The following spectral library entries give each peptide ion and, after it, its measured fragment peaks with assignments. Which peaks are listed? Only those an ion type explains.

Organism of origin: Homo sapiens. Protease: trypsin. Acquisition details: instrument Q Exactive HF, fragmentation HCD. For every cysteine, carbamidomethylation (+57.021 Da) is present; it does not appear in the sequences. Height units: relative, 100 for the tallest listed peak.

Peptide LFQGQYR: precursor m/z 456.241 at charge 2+
(101.071,20) <Imm-Q>
(120.081,100) <Imm-F>
(136.076,56) <Imm-Y>
(158.093,9) <y1-NH3+>
(175.119,55) <y1+>
(233.165,53) <a2+>
(261.160,10) <b2+>
(338.183,7) <y2+>
(448.234,5) <y3-H2O+>
(466.245,8) <y3+>
(523.261,50) <y4+>
(634.297,17) <y5-NH3+>
(651.321,74) <y5+>
(798.393,19) <y6+>
ID confidence: almost certain, 99%